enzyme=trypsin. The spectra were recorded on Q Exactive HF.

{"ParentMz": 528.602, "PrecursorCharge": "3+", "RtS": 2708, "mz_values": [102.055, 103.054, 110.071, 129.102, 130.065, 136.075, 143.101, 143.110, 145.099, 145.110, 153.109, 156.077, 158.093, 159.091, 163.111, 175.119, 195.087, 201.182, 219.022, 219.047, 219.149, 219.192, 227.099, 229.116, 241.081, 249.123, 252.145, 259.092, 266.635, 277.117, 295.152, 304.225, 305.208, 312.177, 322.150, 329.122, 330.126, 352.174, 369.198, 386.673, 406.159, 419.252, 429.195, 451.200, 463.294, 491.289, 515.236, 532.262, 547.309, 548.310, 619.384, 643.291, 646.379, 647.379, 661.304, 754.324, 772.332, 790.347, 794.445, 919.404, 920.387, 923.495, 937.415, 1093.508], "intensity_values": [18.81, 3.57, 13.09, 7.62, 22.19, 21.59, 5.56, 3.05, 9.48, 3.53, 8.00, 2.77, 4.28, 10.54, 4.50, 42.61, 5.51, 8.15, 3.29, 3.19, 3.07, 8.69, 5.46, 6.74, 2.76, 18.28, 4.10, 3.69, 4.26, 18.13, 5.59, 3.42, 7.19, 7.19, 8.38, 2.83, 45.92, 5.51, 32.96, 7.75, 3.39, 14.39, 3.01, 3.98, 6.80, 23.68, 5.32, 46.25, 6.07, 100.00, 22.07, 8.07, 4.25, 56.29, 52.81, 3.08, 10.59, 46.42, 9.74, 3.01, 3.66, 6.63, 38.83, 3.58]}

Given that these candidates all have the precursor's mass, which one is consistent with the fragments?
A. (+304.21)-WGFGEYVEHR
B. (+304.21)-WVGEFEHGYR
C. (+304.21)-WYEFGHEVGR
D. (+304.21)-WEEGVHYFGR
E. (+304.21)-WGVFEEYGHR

E fits best. Count of matched b and y ions: 6 for A, 9 for B, 3 for C, 3 for D and 14 for E.

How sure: very strong
Annotation:
E immonium	102.06
H immonium	110.07
Y immonium	136.08
y1-NH3	158.09
W immonium	159.09
y1	175.12
GH internal	195.09
EE-H2O internal	241.08
FE-CO internal	249.12
EE internal	259.09
y4++	266.64
FE internal	277.12
y2-NH3	295.15
y2	312.18
y5-H2O++	322.15
y3-NH3	352.17
y3	369.20
y6-H2O++	386.67
FEE internal	406.16
a1	463.29
b1	491.29
y4-NH3	515.24
y4	532.26
b2	548.31
a3	619.38
y5-H2O	643.29
b3	647.38
y5	661.30
y6-H2O	772.33
y6	790.35
b4	794.45
y7-H2O	919.40
y7-NH3	920.39
b5	923.50
y7	937.42
y9	1093.51